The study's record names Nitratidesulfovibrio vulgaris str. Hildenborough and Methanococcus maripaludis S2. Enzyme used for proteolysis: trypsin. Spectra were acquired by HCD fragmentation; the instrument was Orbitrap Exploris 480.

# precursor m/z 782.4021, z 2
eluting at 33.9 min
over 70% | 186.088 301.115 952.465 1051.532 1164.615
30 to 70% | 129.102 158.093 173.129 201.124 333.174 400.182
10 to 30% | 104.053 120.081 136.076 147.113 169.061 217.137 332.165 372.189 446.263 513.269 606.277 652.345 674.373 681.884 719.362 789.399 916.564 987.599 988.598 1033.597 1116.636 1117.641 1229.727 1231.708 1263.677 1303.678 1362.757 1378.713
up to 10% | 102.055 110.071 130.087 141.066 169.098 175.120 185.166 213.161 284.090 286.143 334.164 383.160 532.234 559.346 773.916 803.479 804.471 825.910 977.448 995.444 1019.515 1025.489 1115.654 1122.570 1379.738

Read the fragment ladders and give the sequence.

The precursor m/z of 782.4021 at charge 2+ translates to a neutral mass of 1562.790 Da.

In the y series, reading runs from the C-terminus and begins at water plus a proton (19.018):
y1 147.113: +128.095 = K
y ion 333.174: +186.061 = a gap (could be W, or A + D, or E + G, in either order)
y ion 446.263: +113.089 = L/I
y ion 559.346: +113.083 = L/I
y ion 674.373: +115.027 = D
y ion 789.399: +115.026 = D
y ion 952.465: +163.066 = Y
y ion 1051.532: +99.067 = V
y ion 1164.615: +113.083 = L/I
y ion 1263.677: +99.062 = V
y ion 1378.713: +115.036 = D
From the final y ion to the full peptide (MH+): 185.08 = a gap (could be A + N, or G + Q, in either order)

b ions, from the N-terminus, starting at a proton (1.007):
b2 186.088: +185.081 = a gap (could be A + N, or G + Q, in either order)
b3 301.115: +115.027 = D
b4 400.182: +99.067 = V
b5 513.269: +113.087 = L/I

The steps fix [185.081]DVLVYDDLL[186.061]K, where a mass stands for residues that they leave open. Mass does not tell L from I, so L stands for either.

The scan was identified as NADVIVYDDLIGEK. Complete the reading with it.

185.081 Da is NA, whose residues add up to 185.080.
186.061 Da is GE, whose residues add up to 186.064.
Calculated mass 1562.783 Da; observed 1562.790 Da.

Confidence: 0.99
Fragment ions:
mz,ion
1051.53,y9
186.09,b2
1164.62,y10
301.12,b3
952.47,y8
400.18,b4
129.10,y1-H2O
333.17,y3
158.09,a2
136.08,Imm-Y
789.40,y7
1378.71,y12
147.11,y1
446.26,y4
513.27,b5
372.19,a4
1263.68,y11
674.37,y6
169.06,b2-NH3
130.09,y1-NH3
213.16,int(VI)
559.35,y5
383.16,b4-NH3
284.09,b3-NH3
185.17,int(VI-CO)
286.14,int(ADV)
102.06,Imm-E